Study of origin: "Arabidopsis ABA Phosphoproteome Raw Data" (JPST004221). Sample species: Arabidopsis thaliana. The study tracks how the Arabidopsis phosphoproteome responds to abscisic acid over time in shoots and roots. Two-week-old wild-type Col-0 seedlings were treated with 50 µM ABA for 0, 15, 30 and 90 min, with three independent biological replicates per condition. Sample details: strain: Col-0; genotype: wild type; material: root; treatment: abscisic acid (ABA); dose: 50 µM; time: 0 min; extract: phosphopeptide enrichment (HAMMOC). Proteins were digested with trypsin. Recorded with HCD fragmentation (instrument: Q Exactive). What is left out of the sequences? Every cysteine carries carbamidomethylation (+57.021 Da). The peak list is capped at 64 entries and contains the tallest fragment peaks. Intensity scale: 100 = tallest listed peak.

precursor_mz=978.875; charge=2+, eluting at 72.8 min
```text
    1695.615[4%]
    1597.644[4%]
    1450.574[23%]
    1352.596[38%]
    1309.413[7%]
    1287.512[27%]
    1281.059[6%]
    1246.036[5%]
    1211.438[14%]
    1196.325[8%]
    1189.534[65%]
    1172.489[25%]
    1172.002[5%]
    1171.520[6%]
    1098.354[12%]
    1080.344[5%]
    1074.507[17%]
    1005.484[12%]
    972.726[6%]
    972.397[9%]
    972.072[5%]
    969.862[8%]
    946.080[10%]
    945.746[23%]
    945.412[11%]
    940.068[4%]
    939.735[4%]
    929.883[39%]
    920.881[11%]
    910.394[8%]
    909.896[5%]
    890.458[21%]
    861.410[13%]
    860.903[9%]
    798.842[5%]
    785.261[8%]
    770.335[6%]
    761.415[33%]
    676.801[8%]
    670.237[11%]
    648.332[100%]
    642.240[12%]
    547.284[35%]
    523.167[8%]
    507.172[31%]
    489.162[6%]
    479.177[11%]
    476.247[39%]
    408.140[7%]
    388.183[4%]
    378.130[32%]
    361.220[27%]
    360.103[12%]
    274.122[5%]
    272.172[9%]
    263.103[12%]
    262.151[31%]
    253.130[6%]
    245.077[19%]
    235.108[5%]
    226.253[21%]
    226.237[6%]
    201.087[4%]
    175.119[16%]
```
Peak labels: y1 +R (175.12) | y2 +S (262.15) | y3 +V (361.22) | y4 +D (476.25) | y5 +A (547.28) | y6 +T (648.33) | y7 +I (761.42) | y8 +E (890.46) | y9 +D (1005.48) | y10 +S(+79.97) (1172.49) | y11 +D (1287.51) | y12 +Y (1450.57) | b2 +FD (263.10) | b3 +D (378.13) | b4 +E (507.17) | b5 +Y (670.24) | b6 +D (785.26) | b9 +S(+79.97)DE (1196.33) | b10 +I (1309.41) | y10-H3PO4 (1074.51) | y11-H3PO4 (1189.53) | y12-H3PO4 (1352.60) | y12-H3PO4++ (676.80) | y14-H3PO4++ (798.84) | b4-H2O (489.16) | b9-H3PO4 (1098.35) | b10-H3PO4 (1211.44) | a2 (235.11) | a4 (479.18) | a5 (642.24) | prec-H3PO4++ (929.88) | prec-H2O++ (969.86) | internal DE (245.08) | internal DDE (360.10) | internal DEY (408.14) | internal DDEY (523.17)
Leading candidate: FDDEYDS(+79.97)DEITADVSR
How sure: very strong, 99%
Runners-up: none close
Formula: C78H114N19O38P; Calculated monoisotopic mass: 1955.7310 Da; Explained intensity: 79%